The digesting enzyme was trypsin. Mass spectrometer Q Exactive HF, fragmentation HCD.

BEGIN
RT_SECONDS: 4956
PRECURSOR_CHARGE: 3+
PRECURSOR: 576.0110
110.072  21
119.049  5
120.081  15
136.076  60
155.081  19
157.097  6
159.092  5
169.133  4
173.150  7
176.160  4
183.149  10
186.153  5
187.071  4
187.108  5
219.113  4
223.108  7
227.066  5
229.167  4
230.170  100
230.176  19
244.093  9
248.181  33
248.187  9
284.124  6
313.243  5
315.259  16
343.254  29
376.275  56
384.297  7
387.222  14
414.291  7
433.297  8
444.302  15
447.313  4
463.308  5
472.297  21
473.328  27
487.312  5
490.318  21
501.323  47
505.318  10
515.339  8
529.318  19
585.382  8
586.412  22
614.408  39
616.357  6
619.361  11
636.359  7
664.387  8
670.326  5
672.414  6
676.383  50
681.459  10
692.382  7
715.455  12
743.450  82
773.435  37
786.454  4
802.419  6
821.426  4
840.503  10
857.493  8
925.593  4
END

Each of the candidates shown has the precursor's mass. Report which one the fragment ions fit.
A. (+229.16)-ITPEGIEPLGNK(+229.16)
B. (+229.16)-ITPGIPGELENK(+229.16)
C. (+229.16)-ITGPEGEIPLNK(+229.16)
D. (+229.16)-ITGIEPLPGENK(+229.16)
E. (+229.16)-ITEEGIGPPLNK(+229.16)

Best fit: D

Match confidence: confident
Marked peaks: 155.081 [internal PG], 187.071 [internal GE], 230.170 [tag ion], 244.093 [internal EN], 284.124 [internal PGE], 315.259 [a1], 343.254 [b1], 376.275 [y1], 387.222 [y5^2], 444.302 [b2], 473.328 [a3], 490.318 [y2], 501.323 [b3], 586.412 [a4], 614.408 [b4], 619.361 [y3], 676.383 [y4], 692.382 [y11^2], 715.455 [a5], 743.450 [b5], 773.435 [y5], 840.503 [b6]